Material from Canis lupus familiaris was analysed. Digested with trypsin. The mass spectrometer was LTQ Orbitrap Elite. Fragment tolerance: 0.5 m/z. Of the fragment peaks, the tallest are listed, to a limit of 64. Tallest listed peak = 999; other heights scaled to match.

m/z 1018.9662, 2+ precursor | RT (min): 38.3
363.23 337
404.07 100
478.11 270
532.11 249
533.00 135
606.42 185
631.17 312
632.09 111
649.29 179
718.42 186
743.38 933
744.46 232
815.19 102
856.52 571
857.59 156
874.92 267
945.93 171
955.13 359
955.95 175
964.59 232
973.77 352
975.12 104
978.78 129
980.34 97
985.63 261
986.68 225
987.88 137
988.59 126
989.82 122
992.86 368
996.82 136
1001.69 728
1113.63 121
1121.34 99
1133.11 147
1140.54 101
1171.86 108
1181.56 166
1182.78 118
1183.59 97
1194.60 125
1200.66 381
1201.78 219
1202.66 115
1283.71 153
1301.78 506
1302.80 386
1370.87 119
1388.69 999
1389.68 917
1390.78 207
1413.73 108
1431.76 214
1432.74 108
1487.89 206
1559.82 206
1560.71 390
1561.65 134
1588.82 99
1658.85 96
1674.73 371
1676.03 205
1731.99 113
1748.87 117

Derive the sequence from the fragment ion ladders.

Taking the precursor at m/z 1018.9662 with its charge of 2+, we get a neutral mass of 2035.918 Da.

With water plus a proton (19.018) as the starting point, the y ladder from the C-terminus reads:
y? 363.23: +344.21 = an open gap
y? 606.42: +243.19 = possibly D + K/Q, or E + N, or G + W, or R + S (order not shown)
y? 743.38: +136.96 = H
y? 856.52: +113.14 = L/I
y? 985.63: +129.11 = E
y? 1113.63: +128.00 = K/Q
y? 1200.66: +87.03 = S
y? 1301.78: +101.12 = T
y? 1388.69: +86.91 = S
y? 1487.89: +99.20 = V
y? 1588.82: +100.93 = T
y? 1748.87: +160.05 = C(+57.02)
Delta mass, final y ion to intact peptide (MH+): 288.06 = possibly C(+57.02) + K/Q (order not shown)

b series, reading in from the N-terminus, initial value a proton (1.007):
b? 649.29: +648.28 = an open gap
b? 1181.56: +532.27 = an open gap
b? 1431.76: +250.20 = possibly H + L/I, or S + Y (order not shown)
b? 1559.82: +128.06 = K/Q
b? 1674.73: +114.91 = D
MH+ - H2O - last b ion: 344.18 = an open gap

From these steps alone: [288.06]C(cam)TVSTS(K/Q)ELH(K/Q)D[344.21]. Leu and Ile weigh the same, so both are written L.

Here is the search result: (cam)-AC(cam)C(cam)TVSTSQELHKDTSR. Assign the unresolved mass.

- (cam)-AC(cam): calculated 288.089, observed 288.06
- TSR: calculated 344.181, observed 344.21
Calculated mass 2035.905 Da; observed 2035.918 Da.

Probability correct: 0.90
Matched peaks:
363.23  y3
532.11  b4-18
606.42  y5
649.29  b5
718.42  b6-18
743.38  y6
856.52  y7
857.59  y7 iso1
874.92  y15^2
955.13  y16^2
985.63  y8
1113.63  y9
1181.56  b10
1200.66  y10
1201.78  y10 iso1
1283.71  y11-18
1301.78  y11
1302.80  y11 iso1
1388.69  y12
1389.68  y12 iso1
1431.76  b12
1432.74  b12 iso1
1487.89  y13
1559.82  b13
1588.82  y14
1674.73  b14
1748.87  y15